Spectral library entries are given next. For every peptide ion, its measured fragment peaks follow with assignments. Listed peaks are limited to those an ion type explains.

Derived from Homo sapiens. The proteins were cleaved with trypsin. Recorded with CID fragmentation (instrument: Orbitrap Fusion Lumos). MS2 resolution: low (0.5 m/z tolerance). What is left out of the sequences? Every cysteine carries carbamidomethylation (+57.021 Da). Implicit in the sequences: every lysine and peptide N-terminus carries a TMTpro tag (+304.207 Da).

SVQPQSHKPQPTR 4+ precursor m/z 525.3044
373.22   6 y(3)
392.29   7 b(1)
491.34   46 b(2)
494.03   66 y(10)+++
501.12   100 b(8)+++
516.15   36 y(6)++
520.85   10 precursor-H2O++++
584.84   9 y(7)++
598.40   57 y(5)
599.35   15 y(5) isotope
619.46   53 b(3)
620.43   14 b(3) isotope
627.93   25 y(8)++
691.96   7 y(9)++
740.42   42 y(10)++
Conf.: confident

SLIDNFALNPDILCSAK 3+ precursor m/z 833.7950
451.43   100 y(1)
452.43   16 y(1) isotope
522.42   48 y(2)
523.41   14 y(2) isotope
590.08   35 b(8)++
590.50   14 a(3)
604.45   60 y(8)++
609.40   47 y(3)
610.38   18 y(3) isotope
661.43   23 y(9)++
769.50   76 y(4)
770.48   35 y(4) isotope
809.45   37 b(12)++
847.59   14 b(5)
866.03   20 b(13)++
882.57   46 y(5)
883.63   29 y(5) isotope
994.57   14 b(6)
995.67   22 y(6)
1016.17   14 b(16)-H2O++
1065.60   21 b(7)
1066.64   17 b(7) isotope
1178.83   43 b(8)
1179.71   34 b(8) isotope
1207.76   49 y(8)
1208.75   46 y(8) isotope
1292.84   98 b(9)
1293.79   95 b(9) isotope
1617.99   11 b(12)
1618.88   11 b(12) isotope
Conf.: confident